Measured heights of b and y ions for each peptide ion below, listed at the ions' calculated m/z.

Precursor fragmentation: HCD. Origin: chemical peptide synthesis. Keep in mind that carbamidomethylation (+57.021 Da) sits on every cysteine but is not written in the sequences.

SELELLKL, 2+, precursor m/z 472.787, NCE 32
132.102	14	y1
217.082	100	b2
260.197	76	y2
330.166	16	b3
364.749	2	y6++
373.281	24	y3
407.239	1	b7++
459.209	13	b4
486.365	25	y4
572.293	7	b5
615.408	38	y5
685.377	1	b6
728.492	50	y6
857.534	4	y7

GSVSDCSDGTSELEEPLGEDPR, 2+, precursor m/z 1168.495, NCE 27
175.119	3	y1
272.172	100	y2
387.199	5	y3
446.188	2	b5
516.241	2	y4
573.263	16	y5
606.219	3	b6
686.347	2	y6
783.400	60	y7
808.278	4	b8
912.442	22	y8
966.347	3	b10
1041.485	16	y9
1046.934	3	y19++
1154.569	15	y10
1182.422	3	b12
1283.611	6	y11
1295.506	2	b13
1370.643	14	y12
1424.548	6	b14
1471.691	4	y13
1528.713	9	y14
1553.591	9	b15
1643.740	6	y15
1730.771	4	y16
1763.728	3	b17
1890.802	2	y17

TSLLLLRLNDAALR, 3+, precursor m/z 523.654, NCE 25
175.119	2	y1
189.087	20	b2
302.171	13	b3
399.266	2	b7++
415.255	8	b4
430.277	6	y4
464.770	9	y8++
521.312	41	y9++
528.339	3	b5
545.304	3	y5
577.854	98	y10++
634.396	100	y11++
659.347	3	y6
690.938	90	y12++
734.454	19	y13++
772.431	2	y7

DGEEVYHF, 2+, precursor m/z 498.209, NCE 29
166.086	5	y1
173.056	58	b2
302.098	36	b3
303.145	100	y2
431.141	14	b4
466.208	83	y3
565.277	52	y4
694.320	87	y5
823.362	23	y6
880.384	7	y7

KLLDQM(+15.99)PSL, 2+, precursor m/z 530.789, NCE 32
132.102	18	y1
219.134	17	y2
242.186	9	b2
299.682	13	b5++
316.187	100	y3
355.270	26	b3
373.199	30	b6++
463.222	10	y4
465.242	7	b8++
470.297	19	b4
598.356	44	b5
745.391	78	b6
929.476	11	b8

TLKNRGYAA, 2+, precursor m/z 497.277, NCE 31
161.092	6	y2
215.139	11	b2
390.212	34	y7++
417.235	7	b7++
446.754	14	y8++
452.754	6	b8++
537.278	4	y5
613.378	3	b5
651.321	44	y6
670.399	3	b6
779.416	100	y7
833.463	6	b7
892.500	4	y8

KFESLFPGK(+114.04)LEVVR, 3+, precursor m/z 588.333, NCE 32
175.119	14	y1
274.187	7	y2
276.171	4	b2
308.195	1	y5++
373.256	15	y3
405.213	4	b3
429.264	7	y6++
457.775	1	y7++
492.245	3	b4
502.298	43	y4
506.301	100	y8++
579.835	13	y9++
605.329	29	b5
615.382	67	y5
752.398	42	b6
849.451	1	b7
857.520	13	y6
906.472	4	b8
914.542	36	y7
1011.595	54	y8
1148.610	2	b9
1158.663	5	y9

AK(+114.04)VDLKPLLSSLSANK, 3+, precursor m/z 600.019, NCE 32
147.113	10	y1
261.156	17	y2
314.182	29	b2
332.193	8	y3
413.251	18	b3
419.225	23	y4
433.758	7	b7++
490.300	7	b8++
515.301	38	y10++
528.278	12	b4
532.309	12	y5
546.842	4	b9++
579.348	18	y11++
590.358	2	b10++
619.341	25	y6
633.874	2	b11++
635.890	14	y12++
641.362	25	b5
693.404	18	y13++
706.373	73	y7
733.932	4	b13++
742.938	61	y14++
769.457	9	b6
819.457	51	y8
864.007	3	y15++
932.541	17	y9
979.594	4	b8
1029.594	100	y10
1092.678	2	b9
1157.689	2	y11

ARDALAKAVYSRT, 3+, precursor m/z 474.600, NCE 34
120.066	1	y1
228.146	4	b2
263.635	1	y4++
276.167	2	y2
313.169	2	y5++
343.172	11	b3
363.199	22	y3
363.716	3	b7++
399.235	64	b8++
412.735	10	y7++
414.210	26	b4
448.253	2	y8++
448.769	8	b9++
526.262	100	y4
527.294	63	b5
598.331	96	b6
625.330	78	y5
696.367	93	y6
726.426	23	b7
797.463	4	b8
824.462	9	y7
895.500	3	y8

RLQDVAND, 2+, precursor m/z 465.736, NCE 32
134.045	9	y1
248.088	14	y2
257.143	3	b4++
270.192	6	b2
319.125	2	y3
398.251	9	b3
513.278	100	b4
612.346	53	b5
683.383	41	b6
797.426	7	b7

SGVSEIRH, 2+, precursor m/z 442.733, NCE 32
145.061	11	b2
156.077	18	y1
244.129	10	b3
277.656	1	y4++
312.178	7	y2
321.172	14	y5++
331.161	3	b4
370.706	8	y6++
399.217	8	y7++
425.262	24	y3
554.305	18	y4
641.337	100	y5
729.389	5	b7
740.405	8	y6
797.426	4	y7

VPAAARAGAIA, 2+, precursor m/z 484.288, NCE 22
197.128	10	b2
203.139	2	y2
268.166	4	b3
339.203	2	b4
383.222	3	b9++
434.754	100	y10++
439.764	28	b10++
558.336	1	y6
629.373	5	y7
700.410	8	y8
765.437	8	b9
771.447	23	y9
868.500	7	y10
878.521	2	b10